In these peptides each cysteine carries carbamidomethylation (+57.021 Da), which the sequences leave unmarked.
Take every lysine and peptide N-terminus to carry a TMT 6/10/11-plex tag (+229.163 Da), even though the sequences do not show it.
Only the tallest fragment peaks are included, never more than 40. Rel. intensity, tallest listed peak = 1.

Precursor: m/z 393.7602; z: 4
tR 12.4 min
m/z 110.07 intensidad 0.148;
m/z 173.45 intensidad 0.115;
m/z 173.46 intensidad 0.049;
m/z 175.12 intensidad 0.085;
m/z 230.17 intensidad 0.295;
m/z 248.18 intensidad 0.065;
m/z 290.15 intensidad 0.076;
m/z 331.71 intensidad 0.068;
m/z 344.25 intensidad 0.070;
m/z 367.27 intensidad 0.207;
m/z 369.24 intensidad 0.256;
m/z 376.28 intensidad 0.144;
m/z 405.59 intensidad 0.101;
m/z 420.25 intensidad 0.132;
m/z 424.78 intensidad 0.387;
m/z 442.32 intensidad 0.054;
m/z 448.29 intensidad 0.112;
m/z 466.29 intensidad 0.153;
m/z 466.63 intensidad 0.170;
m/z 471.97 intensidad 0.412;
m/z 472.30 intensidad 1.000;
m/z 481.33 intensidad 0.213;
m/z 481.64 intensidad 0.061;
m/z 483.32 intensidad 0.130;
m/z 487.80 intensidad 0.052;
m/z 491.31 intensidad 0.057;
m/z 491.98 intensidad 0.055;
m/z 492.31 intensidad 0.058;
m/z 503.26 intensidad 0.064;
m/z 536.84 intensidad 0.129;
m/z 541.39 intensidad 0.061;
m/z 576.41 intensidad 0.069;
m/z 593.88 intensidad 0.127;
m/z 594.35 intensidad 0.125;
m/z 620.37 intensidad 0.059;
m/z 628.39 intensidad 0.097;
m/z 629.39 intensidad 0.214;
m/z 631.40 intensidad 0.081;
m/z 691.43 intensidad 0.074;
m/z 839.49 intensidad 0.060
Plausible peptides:
1. RPQIDKK (0.98)
Modified residues: only the fixed ones
Backbone bonds with an ion: 6 of 6
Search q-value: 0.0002
Protein: Thioredoxin-related transmembrane protein 2 (TMX2, Q9Y320)
Position in protein: 232-238
Organism: Homo sapiens
Order not fixed by the main ion series: none
Ion assignments:
* 230.17 = intact tag
* 367.27 = y2++
* 376.28 = y1
* 420.25 = b5++
* 424.78 = y3++
* 466.29 = b2-NH3
* 481.33 = y4++
* 483.32 = b2
* 536.84 = y5-NH3++
* 593.88 = y6++
* 594.35 = b3-NH3
* 839.49 = b5

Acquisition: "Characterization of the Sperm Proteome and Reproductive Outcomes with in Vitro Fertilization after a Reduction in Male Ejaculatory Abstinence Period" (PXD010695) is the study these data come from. The biological source of the sample is Homo sapiens. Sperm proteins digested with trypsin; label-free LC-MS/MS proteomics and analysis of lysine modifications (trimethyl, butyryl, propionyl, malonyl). The sample: material: sperm from semen; clinical group: normal. enzyme=trypsin. Acquisition: HCD on Orbitrap Fusion.